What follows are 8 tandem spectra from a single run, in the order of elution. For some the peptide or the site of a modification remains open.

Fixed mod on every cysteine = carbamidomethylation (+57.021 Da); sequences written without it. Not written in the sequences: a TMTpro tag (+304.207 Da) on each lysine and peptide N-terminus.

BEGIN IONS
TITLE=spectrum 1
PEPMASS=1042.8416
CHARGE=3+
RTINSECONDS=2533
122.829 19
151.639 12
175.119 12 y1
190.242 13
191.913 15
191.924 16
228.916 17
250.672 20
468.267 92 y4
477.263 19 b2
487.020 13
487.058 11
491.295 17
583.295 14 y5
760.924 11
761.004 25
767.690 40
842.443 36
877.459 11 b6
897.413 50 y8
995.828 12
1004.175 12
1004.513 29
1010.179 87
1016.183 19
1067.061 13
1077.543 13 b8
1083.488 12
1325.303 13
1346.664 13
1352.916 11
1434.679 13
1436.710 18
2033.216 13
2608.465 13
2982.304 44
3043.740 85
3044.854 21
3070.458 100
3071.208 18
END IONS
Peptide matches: {"GDVTAEEAAGAS[Phospho]PAKANGQEN[Deamidated]GHVR selected as M+1": "75%", "other": "25%"}

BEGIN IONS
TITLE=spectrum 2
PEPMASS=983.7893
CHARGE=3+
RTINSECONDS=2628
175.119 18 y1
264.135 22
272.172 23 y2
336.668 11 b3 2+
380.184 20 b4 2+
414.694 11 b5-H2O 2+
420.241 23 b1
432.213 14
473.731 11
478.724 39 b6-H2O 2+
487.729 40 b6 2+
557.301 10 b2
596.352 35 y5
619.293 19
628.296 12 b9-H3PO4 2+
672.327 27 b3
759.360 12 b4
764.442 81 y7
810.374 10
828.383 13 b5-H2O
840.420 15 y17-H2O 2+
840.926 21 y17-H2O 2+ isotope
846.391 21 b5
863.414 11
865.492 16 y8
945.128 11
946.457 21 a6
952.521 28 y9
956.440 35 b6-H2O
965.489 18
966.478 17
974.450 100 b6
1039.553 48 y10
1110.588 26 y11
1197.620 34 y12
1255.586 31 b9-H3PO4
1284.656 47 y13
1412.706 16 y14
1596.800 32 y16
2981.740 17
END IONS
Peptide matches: {"N[Deamidated]HDSSQPT[Phospho]TPSQSSASSTPAPNLPR": "90%"}

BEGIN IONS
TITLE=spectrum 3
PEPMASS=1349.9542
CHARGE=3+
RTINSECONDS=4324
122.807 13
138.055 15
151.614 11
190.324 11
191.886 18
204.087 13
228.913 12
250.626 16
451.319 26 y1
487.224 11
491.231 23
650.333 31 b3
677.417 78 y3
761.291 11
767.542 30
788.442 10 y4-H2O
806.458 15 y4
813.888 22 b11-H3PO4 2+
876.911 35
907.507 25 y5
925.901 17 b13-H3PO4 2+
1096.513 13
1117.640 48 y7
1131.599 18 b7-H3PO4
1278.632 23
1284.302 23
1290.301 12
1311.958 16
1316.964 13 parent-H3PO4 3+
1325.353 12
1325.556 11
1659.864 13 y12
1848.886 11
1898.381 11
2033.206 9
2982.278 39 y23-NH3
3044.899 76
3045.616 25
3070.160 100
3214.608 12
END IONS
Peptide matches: {"TEDERIT[Phospho]NHEDGS[Phospho]PVNEPNETTPLTEPEK selected as M+1": "75%", "TEDERIT[Phospho]NHEDGS[Phospho]PVN[Deamidated]EPNETTPLTEPEK": "10%", "other": "15%"}
The 1 Da shift has two readings: isotope or deamidation.

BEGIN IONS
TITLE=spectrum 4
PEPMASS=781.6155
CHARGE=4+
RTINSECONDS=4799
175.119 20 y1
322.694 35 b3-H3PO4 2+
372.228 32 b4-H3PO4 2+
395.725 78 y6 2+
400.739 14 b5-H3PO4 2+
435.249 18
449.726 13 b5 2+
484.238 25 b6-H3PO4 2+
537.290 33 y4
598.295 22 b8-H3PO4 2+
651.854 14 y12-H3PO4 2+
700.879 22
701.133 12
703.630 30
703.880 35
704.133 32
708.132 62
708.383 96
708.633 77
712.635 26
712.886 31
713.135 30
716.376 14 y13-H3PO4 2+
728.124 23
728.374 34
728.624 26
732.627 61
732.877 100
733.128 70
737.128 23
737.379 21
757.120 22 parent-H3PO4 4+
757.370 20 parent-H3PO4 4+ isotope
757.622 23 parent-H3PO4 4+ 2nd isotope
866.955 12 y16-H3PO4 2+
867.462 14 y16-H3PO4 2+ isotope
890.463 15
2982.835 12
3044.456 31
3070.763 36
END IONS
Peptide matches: {"RNS[Phospho]VGS[Phospho]LDSTIEGSVISS[Phospho]PRPHQR": "80%", "other": "20%"}

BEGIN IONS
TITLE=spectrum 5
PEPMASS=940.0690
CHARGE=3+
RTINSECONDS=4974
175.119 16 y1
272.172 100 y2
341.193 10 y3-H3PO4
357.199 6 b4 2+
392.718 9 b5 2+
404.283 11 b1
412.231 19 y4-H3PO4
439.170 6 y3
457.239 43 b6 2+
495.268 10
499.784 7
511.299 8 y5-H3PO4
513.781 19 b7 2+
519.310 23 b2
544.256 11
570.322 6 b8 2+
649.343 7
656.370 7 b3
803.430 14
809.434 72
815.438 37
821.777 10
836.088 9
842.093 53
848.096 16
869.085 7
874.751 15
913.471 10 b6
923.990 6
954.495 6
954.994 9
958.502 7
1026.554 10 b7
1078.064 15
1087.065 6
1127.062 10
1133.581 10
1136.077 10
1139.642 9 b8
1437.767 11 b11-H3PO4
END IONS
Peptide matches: {"VDHGAEIITQS[Phospho]PS[Phospho]RS[Phospho]SVAS[Phospho]PR": "25%", "VDHGAEIITQS[Phospho]PSRS[Phospho]S[Phospho]VAS[Phospho]PR": "25%", "VDHGAEIITQS[Phospho]PS[Phospho]RSS[Phospho]VAS[Phospho]PR": "25%", "VDHGAEIITQSPS[Phospho]RS[Phospho]S[Phospho]VAS[Phospho]PR": "10%", "other": "15%"}
Localization is not certain.

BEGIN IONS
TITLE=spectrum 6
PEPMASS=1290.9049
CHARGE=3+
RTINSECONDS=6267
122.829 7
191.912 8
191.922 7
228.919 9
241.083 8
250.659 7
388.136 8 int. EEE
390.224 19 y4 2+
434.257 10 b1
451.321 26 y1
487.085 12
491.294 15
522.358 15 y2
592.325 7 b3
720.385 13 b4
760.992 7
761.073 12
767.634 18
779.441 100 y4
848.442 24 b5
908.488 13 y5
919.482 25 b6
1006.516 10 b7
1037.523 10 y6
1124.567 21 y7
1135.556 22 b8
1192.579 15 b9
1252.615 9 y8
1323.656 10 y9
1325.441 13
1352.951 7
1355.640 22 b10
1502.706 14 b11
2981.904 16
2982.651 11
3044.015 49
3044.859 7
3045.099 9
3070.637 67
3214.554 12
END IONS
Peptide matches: {"EGTQQASEGYFSQS[Phospho]QEEEFAQSEEPCAK selected as M+1": "60%", "EGTQQASEGYFS[Phospho]QSQEEEFAQSEEPCAK selected as M+1": "35%"}
Localization is not certain.

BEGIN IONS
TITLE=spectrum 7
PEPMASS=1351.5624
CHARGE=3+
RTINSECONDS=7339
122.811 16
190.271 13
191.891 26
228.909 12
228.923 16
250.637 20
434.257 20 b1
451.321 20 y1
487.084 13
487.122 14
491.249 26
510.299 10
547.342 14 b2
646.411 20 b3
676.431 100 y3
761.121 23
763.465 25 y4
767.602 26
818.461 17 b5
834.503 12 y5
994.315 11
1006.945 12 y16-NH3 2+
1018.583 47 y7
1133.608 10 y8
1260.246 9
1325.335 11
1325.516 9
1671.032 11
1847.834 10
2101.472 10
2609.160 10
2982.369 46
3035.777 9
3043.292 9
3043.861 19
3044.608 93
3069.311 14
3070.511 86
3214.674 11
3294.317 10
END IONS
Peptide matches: {"ELVGDT[Phospho]GS[Phospho]QEGDNEQPS[Phospho]GSETEEDPSASPQK": "15%", "ELVGDT[Phospho]GS[Phospho]QEGDNEQPSGS[Phospho]ETEEDPSASPQK": "10%", "ELVGDT[Phospho]GSQEGDNEQPS[Phospho]GS[Phospho]ETEEDPSASPQK": "10%", "ELVGDT[Phospho]GS[Phospho]QEGDNEQPSGSET[Phospho]EEDPSASPQK": "10%", "other": "55%"}
Localization is not certain.

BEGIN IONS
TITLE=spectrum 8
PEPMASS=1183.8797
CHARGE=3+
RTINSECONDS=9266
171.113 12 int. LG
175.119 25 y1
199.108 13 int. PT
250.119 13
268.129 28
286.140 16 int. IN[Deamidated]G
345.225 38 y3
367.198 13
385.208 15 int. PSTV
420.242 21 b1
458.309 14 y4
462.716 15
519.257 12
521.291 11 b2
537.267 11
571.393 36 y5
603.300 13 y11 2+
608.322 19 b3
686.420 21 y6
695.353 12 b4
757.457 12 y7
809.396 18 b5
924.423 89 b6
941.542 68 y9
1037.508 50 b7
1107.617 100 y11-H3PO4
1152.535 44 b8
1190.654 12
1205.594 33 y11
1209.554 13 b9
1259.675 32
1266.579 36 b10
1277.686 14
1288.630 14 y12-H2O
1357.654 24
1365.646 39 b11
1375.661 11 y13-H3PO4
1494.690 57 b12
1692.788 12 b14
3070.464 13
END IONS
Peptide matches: {"DTSSNDIN[Deamidated]GGVEPTPSTVS[Phospho]TPS[Phospho]PSADLLGLR": "90%"}

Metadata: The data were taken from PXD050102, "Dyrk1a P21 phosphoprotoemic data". Sample source (organism): Mus musculus. Recorded for this sample: material: whole brain; time: postnatal day 21; extract: phosphopeptide immunoaffinity enrichment. Enzyme used for proteolysis: trypsin. Instrument: Orbitrap Fusion; fragmentation: HCD.